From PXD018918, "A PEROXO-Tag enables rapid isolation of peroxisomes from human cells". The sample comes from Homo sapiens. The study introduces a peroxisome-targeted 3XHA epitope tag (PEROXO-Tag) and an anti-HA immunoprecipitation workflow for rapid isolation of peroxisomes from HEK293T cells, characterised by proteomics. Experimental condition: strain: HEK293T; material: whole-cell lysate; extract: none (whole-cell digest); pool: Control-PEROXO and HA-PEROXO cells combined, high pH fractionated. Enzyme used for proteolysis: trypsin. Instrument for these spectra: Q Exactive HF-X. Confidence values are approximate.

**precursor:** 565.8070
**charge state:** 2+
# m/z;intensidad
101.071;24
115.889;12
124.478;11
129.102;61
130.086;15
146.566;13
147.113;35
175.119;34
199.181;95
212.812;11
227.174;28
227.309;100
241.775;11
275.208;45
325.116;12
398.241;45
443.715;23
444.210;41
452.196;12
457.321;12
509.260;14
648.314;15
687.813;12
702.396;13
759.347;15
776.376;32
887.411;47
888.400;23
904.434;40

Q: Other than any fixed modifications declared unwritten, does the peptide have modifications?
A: No, there is none to report.

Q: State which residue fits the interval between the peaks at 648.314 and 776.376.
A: gap=128.062; residue=glutamine (Q); residue mass=128.059

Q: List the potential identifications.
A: LLQQEEDKK
P(correct): 0.99

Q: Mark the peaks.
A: y(1)+ +K = 147.113, y(2)+ +K = 275.208, y(5)+ +EED = 648.314, y(6)+ +Q = 776.376, y(7)+ +Q = 904.434, y(8)++ +L = 509.260, b(2)+ +LL = 227.174, y(1)-H2O+ = 129.102, y(1)-NH3+ = 130.086, y(6)-NH3+ = 759.347, y(7)-NH3+ = 887.411, y(7)-H2O++ = 443.715, y(7)-NH3++ = 444.210, a(2)+ = 199.181, imm Q = 101.071

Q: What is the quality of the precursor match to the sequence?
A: The calculated m/z equals 565.8062; accordingly, the error equals +1.4 ppm.

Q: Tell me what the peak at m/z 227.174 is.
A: The identity of the m/z 227.174 peak is b(2)+: the first 2 residues (LL), charge 1+.

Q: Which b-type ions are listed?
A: b2.